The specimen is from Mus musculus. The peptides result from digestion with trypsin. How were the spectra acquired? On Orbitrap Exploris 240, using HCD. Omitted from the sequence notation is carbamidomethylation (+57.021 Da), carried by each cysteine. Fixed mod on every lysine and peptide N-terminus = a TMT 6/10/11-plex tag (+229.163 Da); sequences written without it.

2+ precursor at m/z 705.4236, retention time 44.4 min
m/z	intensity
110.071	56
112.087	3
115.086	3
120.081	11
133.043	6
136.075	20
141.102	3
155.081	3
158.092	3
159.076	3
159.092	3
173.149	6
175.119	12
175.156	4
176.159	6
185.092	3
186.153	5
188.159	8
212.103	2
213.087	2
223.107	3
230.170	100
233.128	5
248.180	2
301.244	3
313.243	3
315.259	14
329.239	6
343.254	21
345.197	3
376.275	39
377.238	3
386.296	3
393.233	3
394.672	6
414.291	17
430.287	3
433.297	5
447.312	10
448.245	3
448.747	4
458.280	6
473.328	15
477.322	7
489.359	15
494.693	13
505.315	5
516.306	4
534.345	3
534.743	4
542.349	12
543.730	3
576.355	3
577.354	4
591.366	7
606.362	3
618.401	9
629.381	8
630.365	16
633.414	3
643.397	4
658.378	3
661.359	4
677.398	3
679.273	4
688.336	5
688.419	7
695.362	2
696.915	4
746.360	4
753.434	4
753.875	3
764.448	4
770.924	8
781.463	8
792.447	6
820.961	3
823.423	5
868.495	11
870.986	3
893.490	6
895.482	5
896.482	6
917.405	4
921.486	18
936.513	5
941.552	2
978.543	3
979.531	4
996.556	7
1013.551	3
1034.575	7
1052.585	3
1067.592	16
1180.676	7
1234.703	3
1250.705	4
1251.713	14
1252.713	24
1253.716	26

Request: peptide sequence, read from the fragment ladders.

For precursor m/z 705.4236 and charge 2+: neutral mass 1408.833 Da.

For the y series, read from the C-terminus and start from water plus a proton (19.018):
y1 376.275: +357.257 = K(+229.16)
y2 489.359: +113.084 = L/I
y3 618.401: +129.042 = E
y4 781.463: +163.062 = Y
y5 868.495: +87.032 = S
y6 996.556: +128.061 = Q
y7 1067.592: +71.036 = A
Last y ion to MH+: 342.25 = L/I with the terminal +229.16

b series, read from the N-terminus, starting from a proton (1.007):
b1 343.254: +342.247 = L/I with the terminal +229.16
b2 414.291: +71.037 = A
b3 542.349: +128.058 = Q
b4 629.381: +87.032 = S
b5 792.447: +163.066 = Y
b6 921.486: +129.039 = E
b7 1034.575: +113.089 = L/I
Taking water and the last b ion from MH+ leaves 357.25 = K(+229.16)

The peptide LAQSYELK is the match, with a theoretical mass of 1408.833 Da. These steps cannot tell L from I.

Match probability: 0.99
Peak labels: 230.170 [cleaved tag], 376.275 [y1], 343.254 [b1], 136.075 [Y immonium], 921.486 [b6], 414.291 [b2], 1067.592 [y7], 489.359 [y2], 315.259 [a1], 542.349 [b3], 868.495 [y5], 618.401 [y3], 781.463 [y4], 629.381 [b4], 1034.575 [b7], 996.556 [y6], 792.447 [b5], 893.490 [a6], 764.448 [a5], 696.915 [precursor-17^2+], 979.531 [y6-17], 978.543 [y6-18], 386.296 [a2]